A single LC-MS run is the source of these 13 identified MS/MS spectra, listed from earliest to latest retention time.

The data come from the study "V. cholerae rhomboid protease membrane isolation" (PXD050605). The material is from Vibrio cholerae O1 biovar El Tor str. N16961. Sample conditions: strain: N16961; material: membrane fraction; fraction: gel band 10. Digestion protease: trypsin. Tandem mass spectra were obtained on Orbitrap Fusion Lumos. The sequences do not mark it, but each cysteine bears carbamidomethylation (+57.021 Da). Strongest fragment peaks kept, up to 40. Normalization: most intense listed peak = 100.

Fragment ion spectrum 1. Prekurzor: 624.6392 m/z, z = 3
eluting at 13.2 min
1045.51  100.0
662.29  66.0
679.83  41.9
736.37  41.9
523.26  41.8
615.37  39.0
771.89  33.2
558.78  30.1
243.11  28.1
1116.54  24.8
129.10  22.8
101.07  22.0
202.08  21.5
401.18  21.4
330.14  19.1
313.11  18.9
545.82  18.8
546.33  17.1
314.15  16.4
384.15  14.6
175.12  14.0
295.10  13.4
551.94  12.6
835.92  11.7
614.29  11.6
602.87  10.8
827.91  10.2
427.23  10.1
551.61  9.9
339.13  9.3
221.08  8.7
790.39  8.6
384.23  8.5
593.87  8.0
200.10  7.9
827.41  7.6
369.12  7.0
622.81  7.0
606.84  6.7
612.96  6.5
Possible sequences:
1) SNQAINQAPSAKPSGMDR (high)
Calculated mass: 1870.8956 Da | Precursor error: +0.1 ppm | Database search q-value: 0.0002 | Stretches of unproven order: S1-N2, P9-A11, P13-D17
What each peak is:
- 101.07: imm Q
- 175.12: y(1)
- 200.10: internal QA
- 202.08: b(2)
- 243.11: internal NQ
- 313.11: b(3)-NH3
- 314.15: internal NQA
- 330.14: b(3)
- 384.15: b(4)-NH3
- 384.23: internal PSAK
- 401.18: b(4)
- 427.23: internal NQAI
- 523.26: y(10)++
- 558.78: y(11)++
- 614.29: y(12)-NH3++
- 622.81: y(12)++
- 662.29: y(6)
- 679.83: y(13)++
- 736.37: y(14)++
- 771.89: y(15)++
- 790.39: y(7)
- 827.41: b(8)
- 835.92: y(16)++
- 1045.51: y(10)
- 1116.54: y(11)

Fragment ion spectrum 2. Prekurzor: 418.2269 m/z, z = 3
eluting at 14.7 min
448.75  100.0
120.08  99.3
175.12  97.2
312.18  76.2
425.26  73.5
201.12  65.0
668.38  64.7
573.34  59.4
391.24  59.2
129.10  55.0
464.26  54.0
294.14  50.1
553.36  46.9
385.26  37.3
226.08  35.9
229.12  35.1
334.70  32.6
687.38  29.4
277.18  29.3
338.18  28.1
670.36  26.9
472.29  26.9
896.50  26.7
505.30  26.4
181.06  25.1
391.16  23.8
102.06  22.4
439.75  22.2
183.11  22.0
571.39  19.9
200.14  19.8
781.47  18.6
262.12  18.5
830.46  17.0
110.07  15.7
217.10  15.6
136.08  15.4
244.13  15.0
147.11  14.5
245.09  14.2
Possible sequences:
1) ENIDLDKIHR (high)
Calculated mass: 1251.6571 Da | Precursor error: +1.4 ppm | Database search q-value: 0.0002 | Stretches of unproven order: E1-N2
What each peak is:
- 102.06: a(1)
- 110.07: imm H
- 175.12: y(1)
- 201.12: internal ID-CO
- 226.08: b(2)-H2O
- 229.12: internal ID
- 244.13: internal DK
- 277.18: y(4)++
- 312.18: y(2)
- 334.70: y(5)++
- 391.24: y(6)++
- 425.26: y(3)
- 439.75: y(7)-H2O++
- 448.75: y(7)++
- 505.30: y(8)++
- 553.36: y(4)
- 668.38: y(5)
- 781.47: y(6)
- 896.50: y(7)

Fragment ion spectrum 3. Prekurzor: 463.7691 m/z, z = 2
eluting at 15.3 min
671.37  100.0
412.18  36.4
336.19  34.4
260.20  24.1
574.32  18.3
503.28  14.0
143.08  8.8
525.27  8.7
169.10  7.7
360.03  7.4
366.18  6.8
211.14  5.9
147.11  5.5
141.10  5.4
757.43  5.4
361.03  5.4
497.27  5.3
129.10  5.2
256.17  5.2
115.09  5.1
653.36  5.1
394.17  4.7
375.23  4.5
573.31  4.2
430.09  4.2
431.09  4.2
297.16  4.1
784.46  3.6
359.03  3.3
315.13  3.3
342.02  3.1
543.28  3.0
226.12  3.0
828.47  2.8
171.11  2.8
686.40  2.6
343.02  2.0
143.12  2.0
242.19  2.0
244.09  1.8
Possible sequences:
1) AAIPAGADLK (high)
Calculated mass: 925.5233 Da | Precursor error: +0.4 ppm | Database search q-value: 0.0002 | Stretches of unproven order: G6-A7
What each peak is:
- 115.09: a(2)
- 129.10: y(1)-H2O
- 141.10: internal PA-CO
- 143.08: b(2)
- 147.11: y(1)
- 169.10: internal PA
- 211.14: internal IP
- 226.12: internal PAG
- 242.19: y(2)-H2O
- 244.09: internal GAD
- 256.17: b(3)
- 260.20: y(2)
- 297.16: internal PAGA
- 315.13: internal AGAD
- 336.19: y(7)++
- 375.23: y(3)
- 412.18: internal PAGAD
- 503.28: y(5)
- 525.27: internal PAGADL
- 574.32: y(6)
- 653.36: y(7)-H2O
- 671.37: y(7)
- 784.46: y(8)

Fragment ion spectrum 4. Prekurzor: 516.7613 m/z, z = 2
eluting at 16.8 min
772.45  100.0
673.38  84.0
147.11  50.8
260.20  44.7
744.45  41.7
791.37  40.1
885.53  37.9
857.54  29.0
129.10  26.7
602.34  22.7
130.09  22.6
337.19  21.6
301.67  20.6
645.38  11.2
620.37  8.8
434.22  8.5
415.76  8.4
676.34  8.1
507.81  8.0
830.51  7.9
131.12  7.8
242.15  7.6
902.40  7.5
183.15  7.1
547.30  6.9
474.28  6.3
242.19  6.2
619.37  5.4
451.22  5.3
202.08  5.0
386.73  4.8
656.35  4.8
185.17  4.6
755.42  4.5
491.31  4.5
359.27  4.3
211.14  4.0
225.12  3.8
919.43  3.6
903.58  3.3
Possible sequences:
1) LQDELAMGR (fairly high)
Calculated mass: 1031.5070 Da | Precursor error: +1.0 ppm | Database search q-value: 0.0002 | Stretches of unproven order: A6-R9
What each peak is:
- 225.12: b(2)-NH3
- 242.15: b(2)
- 434.22: y(4)
- 451.22: y(8)-H2O++
- 547.30: y(5)
- 676.34: y(6)
- 791.37: y(7)
- 902.40: y(8)-NH3
- 919.43: y(8)

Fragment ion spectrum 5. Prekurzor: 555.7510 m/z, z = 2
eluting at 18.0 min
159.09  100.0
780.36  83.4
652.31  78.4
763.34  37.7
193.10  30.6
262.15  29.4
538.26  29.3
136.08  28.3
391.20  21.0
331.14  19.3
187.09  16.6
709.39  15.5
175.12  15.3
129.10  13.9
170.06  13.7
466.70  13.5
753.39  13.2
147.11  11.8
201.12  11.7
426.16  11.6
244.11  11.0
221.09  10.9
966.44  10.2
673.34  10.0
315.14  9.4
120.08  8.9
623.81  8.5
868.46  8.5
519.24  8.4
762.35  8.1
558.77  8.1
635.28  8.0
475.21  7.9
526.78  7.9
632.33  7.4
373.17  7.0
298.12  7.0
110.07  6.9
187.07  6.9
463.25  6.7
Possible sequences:
1) SGWQNFESR (high)
Calculated mass: 1109.4890 Da | Precursor error: -1.4 ppm | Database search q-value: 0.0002 | Stretches of unproven order: S1-G2
What each peak is:
- 120.08: imm F
- 159.09: imm W
- 175.12: y(1)
- 244.11: internal GW
- 262.15: y(2)
- 315.14: internal WQ
- 331.14: b(3)
- 391.20: y(3)
- 475.21: y(7)-NH3++
- 538.26: y(4)
- 635.28: y(5)-NH3
- 652.31: y(5)
- 762.35: y(6)-H2O
- 763.34: y(6)-NH3
- 780.36: y(6)
- 966.44: y(7)

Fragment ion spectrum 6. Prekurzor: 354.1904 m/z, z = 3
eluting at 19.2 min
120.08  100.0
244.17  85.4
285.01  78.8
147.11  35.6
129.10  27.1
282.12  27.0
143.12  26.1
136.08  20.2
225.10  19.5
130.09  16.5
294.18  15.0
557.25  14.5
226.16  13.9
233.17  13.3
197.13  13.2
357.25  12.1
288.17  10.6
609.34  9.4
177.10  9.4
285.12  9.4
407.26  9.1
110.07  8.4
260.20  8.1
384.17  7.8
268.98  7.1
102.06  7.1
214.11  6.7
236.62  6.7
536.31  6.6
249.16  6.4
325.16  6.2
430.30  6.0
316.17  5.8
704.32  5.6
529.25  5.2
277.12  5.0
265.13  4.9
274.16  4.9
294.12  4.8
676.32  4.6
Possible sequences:
1) SHGAFGFIPK (high)
Calculated mass: 1059.5502 Da | Precursor error: -0.7 ppm | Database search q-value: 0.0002 | Stretches of unproven order: S1-H2, A4-G6
What each peak is:
- 110.07: imm H
- 120.08: imm F
- 129.10: y(1)-H2O
- 130.09: y(1)-NH3
- 147.11: y(1)
- 225.10: b(2)
- 226.16: y(2)-H2O
- 244.17: y(2)
- 282.12: b(3)
- 357.25: y(3)
- 529.25: a(6)
- 557.25: b(6)
- 676.32: a(7)
- 704.32: b(7)

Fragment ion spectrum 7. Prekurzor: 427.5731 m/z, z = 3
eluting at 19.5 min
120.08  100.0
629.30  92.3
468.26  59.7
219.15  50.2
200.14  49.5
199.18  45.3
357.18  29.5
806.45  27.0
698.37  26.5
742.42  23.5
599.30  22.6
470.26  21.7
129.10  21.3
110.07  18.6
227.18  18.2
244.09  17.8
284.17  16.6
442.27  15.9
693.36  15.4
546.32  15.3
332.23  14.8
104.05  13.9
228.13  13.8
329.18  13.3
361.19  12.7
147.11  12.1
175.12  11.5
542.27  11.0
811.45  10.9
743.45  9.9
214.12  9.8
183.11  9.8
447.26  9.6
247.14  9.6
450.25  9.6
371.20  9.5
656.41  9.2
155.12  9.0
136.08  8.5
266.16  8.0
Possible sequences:
1) LGADLIVMPSHK (high)
Calculated mass: 1279.6958 Da | Precursor error: +1.3 ppm | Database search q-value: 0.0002 | Stretches of unproven order: L1-D4
What each peak is:
- 104.05: imm M
- 110.07: imm H
- 129.10: y(1)-H2O
- 147.11: y(1)
- 244.09: internal GAD
- 266.16: y(2)-H2O
- 284.17: y(2)
- 329.18: a(4)
- 357.18: b(4)
- 371.20: y(3)
- 442.27: a(5)
- 450.25: y(4)-H2O
- 468.26: y(4)
- 470.26: b(5)
- 599.30: y(5)
- 698.37: y(6)
- 811.45: y(7)
Probably co-isolated: FVNILM[+15.9949]VDGKK (3+, m/z 427.24): b(2) 247.14, y(3) 332.23, b(3) 361.19, y(4) 447.26, y(5) 546.32, y(6) 693.36, y(7) 806.45

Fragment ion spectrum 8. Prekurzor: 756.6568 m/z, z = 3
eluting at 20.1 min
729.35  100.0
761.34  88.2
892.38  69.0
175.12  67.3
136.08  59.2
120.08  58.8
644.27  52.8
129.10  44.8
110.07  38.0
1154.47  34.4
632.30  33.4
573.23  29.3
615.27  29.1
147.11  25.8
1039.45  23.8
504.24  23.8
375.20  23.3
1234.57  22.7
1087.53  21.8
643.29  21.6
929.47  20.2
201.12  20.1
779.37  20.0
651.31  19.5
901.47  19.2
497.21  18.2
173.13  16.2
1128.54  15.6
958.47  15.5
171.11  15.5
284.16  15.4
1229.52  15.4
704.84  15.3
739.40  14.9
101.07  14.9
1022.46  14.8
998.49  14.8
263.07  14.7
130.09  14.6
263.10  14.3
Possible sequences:
1) LGEVHDGASTM[+15.9949]DFMEQEAER (high)
Calculated mass: 2266.9471 Da | Precursor error: +0.7 ppm | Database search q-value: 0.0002 | Stretches of unproven order: L1-G2, E3-D6, G7-A8, S9-M11, A18-E19
What each peak is:
- 101.07: imm Q
- 110.07: imm H
- 120.08: imm F
- 171.11: b(2)
- 175.12: y(1)
- 263.07: internal M[+15.9949]D
- 263.10: internal DF
- 375.20: y(3)
- 504.24: y(4)
- 615.27: b(12)++
- 632.30: y(5)
- 651.31: b(6)
- 761.34: y(6)
- 779.37: b(8)
- 892.38: y(7)
- 1039.45: y(8)
- 1154.47: y(9)
- 1229.52: b(12)

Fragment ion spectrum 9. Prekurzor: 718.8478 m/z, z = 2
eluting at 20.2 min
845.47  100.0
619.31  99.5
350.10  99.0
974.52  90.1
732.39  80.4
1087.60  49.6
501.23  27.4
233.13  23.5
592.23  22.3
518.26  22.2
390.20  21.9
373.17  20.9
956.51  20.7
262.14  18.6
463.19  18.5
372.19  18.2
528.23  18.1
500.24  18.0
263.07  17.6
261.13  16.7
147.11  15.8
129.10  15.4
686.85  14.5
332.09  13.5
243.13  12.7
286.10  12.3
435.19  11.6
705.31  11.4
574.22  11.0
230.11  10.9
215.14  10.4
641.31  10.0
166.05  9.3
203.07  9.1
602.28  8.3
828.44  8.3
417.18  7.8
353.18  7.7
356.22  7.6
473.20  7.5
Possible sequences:
1) SDM[+15.9949]LELLTQQDK (high)
Calculated mass: 1435.6865 Da | Precursor error: -3.8 ppm | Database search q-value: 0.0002 | Stretches of unproven order: S1-D2
What each peak is:
- 129.10: y(1)-H2O
- 147.11: y(1)
- 203.07: b(2)
- 215.14: internal LT
- 230.11: internal TQ
- 233.13: internal M[+15.9949]L-CO
- 243.13: internal LE
- 261.13: internal M[+15.9949]L
- 262.14: y(2)
- 263.07: internal DM[+15.9949]
- 286.10: b(3)-CH4SO
- 332.09: b(3)-H2O
- 350.10: b(3)
- 356.22: internal LEL
- 373.17: y(3)-NH3
- 390.20: y(3)
- 435.19: a(4)
- 463.19: b(4)
- 473.20: internal TQQD
- 500.24: y(4)-H2O
- 501.23: y(4)-NH3
- 518.26: y(4)
- 528.23: b(5)-CH4SO
- 574.22: b(5)-H2O
- 592.23: b(5)
- 602.28: y(5)-NH3
- 619.31: y(5)
- 641.31: b(6)-CH4SO
- 686.85: prec-CH4SO++
- 705.31: b(6)
- 732.39: y(6)
- 828.44: y(7)-NH3
- 845.47: y(7)
- 956.51: y(8)-H2O
- 974.52: y(8)
- 1087.60: y(9)

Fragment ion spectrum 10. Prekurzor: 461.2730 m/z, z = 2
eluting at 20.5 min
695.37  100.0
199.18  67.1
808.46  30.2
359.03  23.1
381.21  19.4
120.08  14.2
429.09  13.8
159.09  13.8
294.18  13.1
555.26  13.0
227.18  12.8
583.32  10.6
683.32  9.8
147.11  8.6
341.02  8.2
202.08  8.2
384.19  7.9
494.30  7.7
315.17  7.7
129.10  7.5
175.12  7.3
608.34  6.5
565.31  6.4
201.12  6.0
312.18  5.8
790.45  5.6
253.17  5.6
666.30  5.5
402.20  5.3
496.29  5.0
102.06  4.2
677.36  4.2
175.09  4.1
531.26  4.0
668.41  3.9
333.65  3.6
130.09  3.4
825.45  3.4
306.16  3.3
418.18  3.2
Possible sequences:
1) LLSNLSFK (high)
Calculated mass: 920.5331 Da | Precursor error: -1.8 ppm | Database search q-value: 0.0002 | Stretches of unproven order: none
What each peak is:
- 120.08: imm F
- 129.10: y(1)-H2O
- 130.09: y(1)-NH3
- 147.11: y(1)
- 199.18: a(2)
- 201.12: internal LS
- 202.08: internal SN
- 227.18: b(2)
- 294.18: y(2)
- 315.17: internal LSN
- 381.21: y(3)
- 402.20: internal SNLS
- 494.30: y(4)
- 608.34: y(5)
- 677.36: y(6)-H2O
- 695.37: y(6)
- 790.45: y(7)-H2O
- 808.46: y(7)

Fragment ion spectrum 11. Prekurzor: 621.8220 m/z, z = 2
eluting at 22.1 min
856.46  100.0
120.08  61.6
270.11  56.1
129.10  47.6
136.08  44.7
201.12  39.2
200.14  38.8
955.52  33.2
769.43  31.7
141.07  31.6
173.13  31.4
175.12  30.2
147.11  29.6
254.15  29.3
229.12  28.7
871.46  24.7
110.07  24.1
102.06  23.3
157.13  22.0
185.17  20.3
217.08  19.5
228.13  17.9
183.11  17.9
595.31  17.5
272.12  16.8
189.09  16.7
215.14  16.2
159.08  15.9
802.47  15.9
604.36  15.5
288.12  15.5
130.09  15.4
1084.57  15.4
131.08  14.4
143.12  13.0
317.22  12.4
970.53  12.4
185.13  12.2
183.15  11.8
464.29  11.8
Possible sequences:
1) GTEVSFGTFGLK (high)
Calculated mass: 1241.6292 Da | Precursor error: +0.2 ppm | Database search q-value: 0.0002 | Stretches of unproven order: G1-T2, F6-T8, G10-L11
What each peak is:
- 102.06: imm E
- 120.08: imm F
- 129.10: y(1)-H2O
- 130.09: y(1)-NH3
- 131.08: a(2)
- 141.07: b(2)-H2O
- 147.11: y(1)
- 159.08: b(2)
- 201.12: internal EV-CO
- 229.12: internal EV
- 270.11: b(3)-H2O
- 288.12: b(3)
- 317.22: y(3)
- 464.29: y(4)
- 769.43: y(7)
- 856.46: y(8)
- 955.52: y(9)
- 1084.57: y(10)

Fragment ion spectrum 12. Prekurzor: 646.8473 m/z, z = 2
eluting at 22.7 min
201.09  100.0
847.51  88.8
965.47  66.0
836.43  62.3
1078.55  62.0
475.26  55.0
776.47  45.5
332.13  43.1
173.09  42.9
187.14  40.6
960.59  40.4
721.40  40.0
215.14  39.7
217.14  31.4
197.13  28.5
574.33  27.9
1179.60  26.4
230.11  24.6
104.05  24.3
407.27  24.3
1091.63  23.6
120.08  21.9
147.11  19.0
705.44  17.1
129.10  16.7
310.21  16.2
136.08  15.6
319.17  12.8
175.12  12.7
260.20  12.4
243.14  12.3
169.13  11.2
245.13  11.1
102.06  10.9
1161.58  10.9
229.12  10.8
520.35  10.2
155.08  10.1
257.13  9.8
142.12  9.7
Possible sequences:
1) ITLEDFVGVSGR (high)
Calculated mass: 1291.6772 Da | Precursor error: +2.2 ppm | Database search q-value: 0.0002 | Stretches of unproven order: G8-V9, S10-G11
What each peak is:
- 102.06: imm E
- 120.08: imm F
- 175.12: y(1)
- 187.14: a(2)
- 197.13: b(2)-H2O
- 215.14: b(2)
- 243.14: internal LE
- 310.21: b(3)-H2O
- 319.17: y(3)
- 475.26: y(5)
- 574.33: y(6)
- 721.40: y(7)
- 836.43: y(8)
- 965.47: y(9)
- 1078.55: y(10)
- 1161.58: y(11)-H2O
- 1179.60: y(11)

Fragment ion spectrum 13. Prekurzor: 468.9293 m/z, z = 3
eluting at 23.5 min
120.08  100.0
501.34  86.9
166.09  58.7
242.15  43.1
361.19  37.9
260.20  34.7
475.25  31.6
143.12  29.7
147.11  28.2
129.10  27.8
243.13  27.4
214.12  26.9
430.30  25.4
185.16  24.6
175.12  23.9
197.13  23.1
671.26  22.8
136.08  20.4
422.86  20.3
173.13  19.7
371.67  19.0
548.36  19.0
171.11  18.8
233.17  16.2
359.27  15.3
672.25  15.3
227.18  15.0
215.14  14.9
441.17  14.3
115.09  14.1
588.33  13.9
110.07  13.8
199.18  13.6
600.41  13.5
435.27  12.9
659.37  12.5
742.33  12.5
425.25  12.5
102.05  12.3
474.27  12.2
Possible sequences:
1) VNFIEDSVAAVIK (high)
Calculated mass: 1403.7660 Da | Precursor error: +0.0 ppm | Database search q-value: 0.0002 | Stretches of unproven order: V1-N2, E5-S7
What each peak is:
- 102.05: imm E
- 120.08: imm F
- 129.10: y(1)-H2O
- 147.11: y(1)
- 214.12: b(2)
- 242.15: internal VAA
- 260.20: y(2)
- 359.27: y(3)
- 361.19: b(3)
- 430.30: y(4)
- 474.27: b(4)
- 501.34: y(5)
- 600.41: y(6)